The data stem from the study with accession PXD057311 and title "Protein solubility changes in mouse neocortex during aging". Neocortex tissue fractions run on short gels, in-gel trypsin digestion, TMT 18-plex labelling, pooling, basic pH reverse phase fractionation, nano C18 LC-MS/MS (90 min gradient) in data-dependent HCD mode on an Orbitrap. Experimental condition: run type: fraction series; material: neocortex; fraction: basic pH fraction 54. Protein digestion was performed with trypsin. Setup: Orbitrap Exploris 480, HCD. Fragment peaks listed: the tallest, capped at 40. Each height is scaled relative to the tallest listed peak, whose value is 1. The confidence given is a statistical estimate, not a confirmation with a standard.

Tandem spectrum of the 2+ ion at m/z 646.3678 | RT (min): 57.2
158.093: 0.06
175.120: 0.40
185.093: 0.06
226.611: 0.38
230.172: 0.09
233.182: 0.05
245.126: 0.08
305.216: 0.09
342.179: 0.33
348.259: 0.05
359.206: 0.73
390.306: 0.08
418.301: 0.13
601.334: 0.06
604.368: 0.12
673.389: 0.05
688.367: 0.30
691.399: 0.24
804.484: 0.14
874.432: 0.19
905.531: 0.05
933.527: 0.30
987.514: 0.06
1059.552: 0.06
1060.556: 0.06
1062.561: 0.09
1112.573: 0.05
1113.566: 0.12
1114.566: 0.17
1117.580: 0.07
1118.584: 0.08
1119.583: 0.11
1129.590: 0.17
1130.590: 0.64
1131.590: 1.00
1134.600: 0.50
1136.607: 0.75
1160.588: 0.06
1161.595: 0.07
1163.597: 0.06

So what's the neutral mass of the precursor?
Result 1290.721 Da; calc: (m/z − 1.00728) × 2.

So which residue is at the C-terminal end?
Arginine, symbol R.

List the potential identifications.
1. [+304.2071]-LGESLEPSR	firm, 99%

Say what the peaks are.
y1-NH3: 158.093
y1: 175.120
y2-NH3: 245.126
tag ion: 305.216
y3-NH3: 342.179
y3: 359.206
a1: 390.306
b1: 418.301
y5: 601.334
b3: 604.368
b4-H2O: 673.389
y6: 688.367
b4: 691.399
b5: 804.484
y8: 874.432
a6: 905.531
b6: 933.527

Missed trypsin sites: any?
No.

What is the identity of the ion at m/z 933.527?
The ion observed at m/z 933.527 is b6. It represents the first 6 residues (LGESLE), charge 1+.